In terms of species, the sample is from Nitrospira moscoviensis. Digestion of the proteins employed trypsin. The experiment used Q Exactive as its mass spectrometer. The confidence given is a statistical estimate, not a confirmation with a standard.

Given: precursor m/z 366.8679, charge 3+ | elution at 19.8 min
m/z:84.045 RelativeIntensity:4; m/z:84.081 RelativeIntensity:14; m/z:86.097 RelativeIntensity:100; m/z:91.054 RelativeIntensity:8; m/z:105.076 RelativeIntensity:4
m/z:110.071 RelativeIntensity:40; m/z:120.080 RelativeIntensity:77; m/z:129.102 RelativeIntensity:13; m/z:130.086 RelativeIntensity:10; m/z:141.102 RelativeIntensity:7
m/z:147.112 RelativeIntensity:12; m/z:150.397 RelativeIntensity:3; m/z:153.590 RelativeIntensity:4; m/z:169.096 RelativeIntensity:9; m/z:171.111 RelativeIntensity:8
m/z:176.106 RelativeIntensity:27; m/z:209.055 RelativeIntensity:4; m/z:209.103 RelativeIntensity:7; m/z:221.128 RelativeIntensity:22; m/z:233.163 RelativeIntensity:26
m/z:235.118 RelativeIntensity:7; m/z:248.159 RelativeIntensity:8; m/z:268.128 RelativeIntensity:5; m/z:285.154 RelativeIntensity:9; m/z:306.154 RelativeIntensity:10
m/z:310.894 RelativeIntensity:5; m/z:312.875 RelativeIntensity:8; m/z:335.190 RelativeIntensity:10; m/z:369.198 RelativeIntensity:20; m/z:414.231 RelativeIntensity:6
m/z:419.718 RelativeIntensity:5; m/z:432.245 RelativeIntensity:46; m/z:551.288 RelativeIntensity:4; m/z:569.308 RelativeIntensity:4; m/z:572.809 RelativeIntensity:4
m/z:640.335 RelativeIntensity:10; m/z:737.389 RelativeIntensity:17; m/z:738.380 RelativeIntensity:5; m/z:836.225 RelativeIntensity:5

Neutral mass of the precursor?
Neutral mass = 3 × (m/z − 1.00728) = 1097.582 Da.

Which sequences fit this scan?
LFTPAHPSTK [almost certain, 99%]

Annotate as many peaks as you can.
84.081 [immonium K-17]; 86.097 [immonium L/I]; 110.071 [immonium H]; 120.080 [immonium F]; 129.102 [y1-18]; 130.086 [y1-17]; 141.102 [int PA-28]; 147.112 [y1]; 169.096 [int PA]; 209.103 [int AH]; 233.163 [a2]; 235.118 [int HP]; 248.159 [y2]; 285.154 [y5(2+)]; 306.154 [int PAH]; 335.190 [y3]; 369.198 [y7(2+)]; 414.231 [y4-18]; 419.718 [y8(2+)]; 432.245 [y4]; 551.288 [y5-18]; 569.308 [y5]; 640.335 [y6]; 737.389 [y7]

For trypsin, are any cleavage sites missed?
Missed sites: 0.

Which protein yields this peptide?
Probable tRNA sulfurtransferase (thiI, A0A0K2GA22), residues 351 to 360.

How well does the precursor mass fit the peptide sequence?
Calculation gives m/z 366.8696, hence an error of -4.6 ppm.